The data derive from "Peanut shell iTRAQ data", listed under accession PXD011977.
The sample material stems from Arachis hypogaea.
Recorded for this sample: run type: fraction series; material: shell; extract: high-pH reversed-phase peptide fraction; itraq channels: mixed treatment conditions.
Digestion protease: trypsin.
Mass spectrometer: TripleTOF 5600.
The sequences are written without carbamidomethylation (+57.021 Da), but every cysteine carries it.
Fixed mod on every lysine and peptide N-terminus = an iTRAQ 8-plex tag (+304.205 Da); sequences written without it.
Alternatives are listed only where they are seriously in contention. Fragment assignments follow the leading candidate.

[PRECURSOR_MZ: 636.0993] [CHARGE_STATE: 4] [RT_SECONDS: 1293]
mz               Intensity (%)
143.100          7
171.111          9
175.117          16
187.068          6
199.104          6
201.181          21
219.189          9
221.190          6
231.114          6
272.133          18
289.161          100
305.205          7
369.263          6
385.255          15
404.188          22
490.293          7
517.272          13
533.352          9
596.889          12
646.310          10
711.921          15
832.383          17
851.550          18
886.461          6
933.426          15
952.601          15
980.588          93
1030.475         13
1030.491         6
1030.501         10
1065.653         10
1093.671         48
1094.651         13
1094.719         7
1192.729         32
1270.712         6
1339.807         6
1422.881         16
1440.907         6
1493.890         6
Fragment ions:
mz,ion
175.12,y1
272.13,y2-17
289.16,y2
369.26,b1^2
404.19,y3
517.27,y4
596.89,b5^2
646.31,y5
711.92,b7-18^2
832.38,y7
851.55,b2
933.43,y8
952.60,a3
980.59,b3
1030.48,y9
1093.67,b4
1192.73,b5
1339.81,b6
1422.88,b7-18
1493.89,b8-18
Call: KNEIVFTAPTGEEIN(+0.98)NR (firm)
Modified residues: deamidation on N15 | Formula: C97[13C]14H181N29[15N]2O36 | Backbone bonds with an ion: 14 of 16 | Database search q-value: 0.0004 | Precursor neutral mass: 2540.368 Da | Order taken from the database: T7-A8, G11-E12